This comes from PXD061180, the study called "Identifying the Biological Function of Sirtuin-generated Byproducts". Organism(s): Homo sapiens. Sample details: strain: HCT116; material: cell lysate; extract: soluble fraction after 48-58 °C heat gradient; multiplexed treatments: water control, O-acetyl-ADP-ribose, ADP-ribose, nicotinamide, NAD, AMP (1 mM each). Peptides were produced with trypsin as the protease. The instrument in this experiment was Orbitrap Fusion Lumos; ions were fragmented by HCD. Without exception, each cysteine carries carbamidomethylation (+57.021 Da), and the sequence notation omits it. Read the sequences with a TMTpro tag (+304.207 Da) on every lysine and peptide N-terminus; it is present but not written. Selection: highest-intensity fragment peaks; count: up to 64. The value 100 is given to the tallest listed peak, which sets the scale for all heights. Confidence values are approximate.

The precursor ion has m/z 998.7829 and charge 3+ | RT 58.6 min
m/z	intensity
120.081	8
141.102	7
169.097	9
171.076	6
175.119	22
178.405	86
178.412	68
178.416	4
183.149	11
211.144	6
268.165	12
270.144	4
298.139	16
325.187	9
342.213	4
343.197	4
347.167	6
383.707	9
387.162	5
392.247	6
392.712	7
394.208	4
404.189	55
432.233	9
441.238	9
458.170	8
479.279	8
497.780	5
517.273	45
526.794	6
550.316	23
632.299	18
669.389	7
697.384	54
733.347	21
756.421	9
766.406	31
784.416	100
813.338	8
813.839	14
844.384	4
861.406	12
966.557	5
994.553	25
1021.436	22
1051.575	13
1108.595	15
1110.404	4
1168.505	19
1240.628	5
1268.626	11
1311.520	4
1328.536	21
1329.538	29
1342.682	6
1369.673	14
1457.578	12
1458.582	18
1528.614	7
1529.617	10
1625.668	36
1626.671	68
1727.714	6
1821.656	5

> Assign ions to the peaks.
175.12 = y_1, 347.17 = y_3, 404.19 = y_4, 517.27 = y_5, 632.30 = y_6, 733.35 = y_7, 861.41 = y_8, 1021.44 = y_9, 1168.51 = y_10, 1328.54 = y_11, 1457.58 = y_12, 1528.61 = y_13, 1625.67 = y_14, 813.34 = y_14^2, 392.25 = b_1, 479.28 = b_2, 550.32 = b_3, 697.38 = b_4, 784.42 = b_5, 994.55 = b_7, 1051.58 = b_8, 1108.60 = b_9, 1268.63 = b_10, 1369.67 = b_11, 387.16 = y_4-17, 844.38 = y_8-17, 1311.52 = y_11-17, 766.41 = b_5-18, 669.39 = a_4, 756.42 = a_5, 966.56 = a_7, 1240.63 = a_10, 141.10 = internal PA-28, 169.10 = internal PA, 183.15 = internal PL-28, 211.14 = internal PL, 268.17 = internal PLG, 270.14 = internal TPA, 298.14 = internal PAE, 325.19 = internal PLGG, 458.17 = internal PAEC, 120.08 = imm. F, 813.84 = y_14^2 M+1, 1329.54 = y_11 M+1, 1458.58 = y_12 M+1, 1529.62 = y_13 M+1, 1626.67 = y_14 M+1

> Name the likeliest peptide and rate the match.
SSAFSPLGGCTPAECFCQTDIGGDR (confidence 99%)

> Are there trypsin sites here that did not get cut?
Missed cleavages: none.

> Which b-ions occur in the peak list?
b1, b2, b3, b4, b5, b7, b8, b9, b10 and b11.